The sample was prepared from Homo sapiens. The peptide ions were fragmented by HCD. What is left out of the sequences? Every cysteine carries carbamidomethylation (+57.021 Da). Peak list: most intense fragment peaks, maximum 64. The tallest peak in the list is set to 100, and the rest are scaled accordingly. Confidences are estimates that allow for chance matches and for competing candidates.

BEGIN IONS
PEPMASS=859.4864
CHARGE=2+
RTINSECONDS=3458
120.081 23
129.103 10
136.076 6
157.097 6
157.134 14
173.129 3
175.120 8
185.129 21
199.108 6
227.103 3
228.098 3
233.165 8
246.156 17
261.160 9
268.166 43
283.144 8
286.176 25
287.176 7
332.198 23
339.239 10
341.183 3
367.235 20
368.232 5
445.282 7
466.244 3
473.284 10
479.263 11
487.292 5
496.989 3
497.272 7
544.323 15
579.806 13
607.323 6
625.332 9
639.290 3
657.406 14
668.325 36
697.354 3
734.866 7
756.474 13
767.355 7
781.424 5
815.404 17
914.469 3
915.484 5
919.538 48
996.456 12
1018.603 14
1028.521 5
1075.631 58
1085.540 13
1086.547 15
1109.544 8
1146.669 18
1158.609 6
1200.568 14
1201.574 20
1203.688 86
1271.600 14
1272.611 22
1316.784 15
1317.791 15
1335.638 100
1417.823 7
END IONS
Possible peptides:
* GVGSTLGAGVYVLAGAVAR, 99%
PTMs: none | Formula: C76H128N22O23 | Calculated mass: 1716.9523 Da | Precursor mass error: +3.5 ppm | Measured neutral mass: 1716.958 Da
What each peak is: y1 at 175.120; y2 at 246.156; y5 at 473.284; y6 at 544.323; y7 at 657.406; y8 at 756.474; y9 at 919.538; y10 at 1018.603; y11 at 1075.631; y12 at 1146.669; y13 at 1203.688; y14 at 1316.784; y15 at 1417.823; b2 at 157.097; b4-H2O at 283.144; b6-H2O at 497.272; b8-H2O at 625.332; a2 at 129.103; imm. Y at 136.076; y14 iso1 at 1317.791